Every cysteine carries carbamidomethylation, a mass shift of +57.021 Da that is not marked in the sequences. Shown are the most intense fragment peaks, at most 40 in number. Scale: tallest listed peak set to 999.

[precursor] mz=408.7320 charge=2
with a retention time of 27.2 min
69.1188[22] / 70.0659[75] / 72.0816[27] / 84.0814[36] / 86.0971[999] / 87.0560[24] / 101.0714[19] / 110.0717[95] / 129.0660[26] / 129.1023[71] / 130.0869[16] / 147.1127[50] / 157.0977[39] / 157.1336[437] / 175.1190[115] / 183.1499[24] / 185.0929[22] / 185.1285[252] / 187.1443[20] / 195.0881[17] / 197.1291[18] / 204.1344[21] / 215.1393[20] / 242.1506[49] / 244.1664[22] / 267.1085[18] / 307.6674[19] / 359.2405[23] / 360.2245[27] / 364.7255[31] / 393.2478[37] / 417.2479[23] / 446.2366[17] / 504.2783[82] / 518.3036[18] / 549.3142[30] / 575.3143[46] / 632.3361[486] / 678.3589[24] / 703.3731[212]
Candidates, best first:
- LAGASLER	confident, 99%
Chemical formula: C34H61N11O12
Theoretical neutral mass: 815.4501 Da
Precursor mass error: -0.8 ppm
Cleavages seen: 6 of 7
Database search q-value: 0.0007
Measured neutral mass: 815.449 Da
Order taken from the database: L6-E7
Peak identities:
  86.10 imm(L/I)
  101.07 int AG-CO
  129.07 int AG
  157.13 a2
  175.12 y1
  185.13 b2
  242.15 b3
  307.67 y6-H2O^2
  417.25 y3
  504.28 y4
  575.31 y5
  632.34 y6
  703.37 y7

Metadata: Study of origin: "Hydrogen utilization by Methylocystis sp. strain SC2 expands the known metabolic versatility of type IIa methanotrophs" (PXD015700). Taxon: Methylocystis hydrogenophila. The protein sample was treated with trypsin for digestion. Tandem mass spectra were obtained on Q Exactive.